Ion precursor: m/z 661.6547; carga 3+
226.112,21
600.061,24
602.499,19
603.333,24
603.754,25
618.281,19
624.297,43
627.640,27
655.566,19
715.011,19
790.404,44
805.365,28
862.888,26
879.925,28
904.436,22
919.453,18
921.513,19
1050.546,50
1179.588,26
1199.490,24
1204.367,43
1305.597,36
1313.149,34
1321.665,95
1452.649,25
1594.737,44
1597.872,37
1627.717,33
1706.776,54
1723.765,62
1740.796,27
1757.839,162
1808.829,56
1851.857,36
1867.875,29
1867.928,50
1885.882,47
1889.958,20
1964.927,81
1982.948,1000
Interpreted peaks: 921.513 y8+ | 1050.546 y9+ +E | 1179.588 y10+ +E | 1757.839 y14+ | 1885.882 y15+ +Q | 226.112 b2+ +PQ | 618.281 b5+ +YQT | 1452.649 b11+ | 1594.737 b13+ +AA | 1723.765 b14+ +E | 1851.857 b15+ +K | 1740.796 y14-NH3+ | 1867.875 y15-H2O+ | 1706.776 b14-NH3+ | 1982.948 precursor+
Best candidate: PQYQTWEEFSRAAEKL [high]
Calculated mass: 1981.9534 Da | Precursor mass error: -5.6 ppm | Bonds covered: 10 of 15 | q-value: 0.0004 | Protein's organism: Homo sapiens | Measured neutral mass: 1981.942 Da | Order taken from the database: Y3-T5, F9-R11

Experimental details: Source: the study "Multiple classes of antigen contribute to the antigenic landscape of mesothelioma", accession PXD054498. The sample originates from Homo sapiens. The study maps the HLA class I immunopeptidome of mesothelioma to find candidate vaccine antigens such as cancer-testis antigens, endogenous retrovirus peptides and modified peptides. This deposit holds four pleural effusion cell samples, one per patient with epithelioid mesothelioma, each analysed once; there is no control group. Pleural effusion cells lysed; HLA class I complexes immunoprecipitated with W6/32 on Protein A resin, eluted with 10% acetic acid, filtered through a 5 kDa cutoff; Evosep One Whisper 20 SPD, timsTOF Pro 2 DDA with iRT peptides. Experimental condition: material: pleural effusion cells; clinical group: epithelioid malignant pleural mesothelioma; extract: HLA class I peptides (W6/32 immunoprecipitation). The analysis was done without digesting the sample with a protease. The instrument was Bruker Daltonics timsTOF series.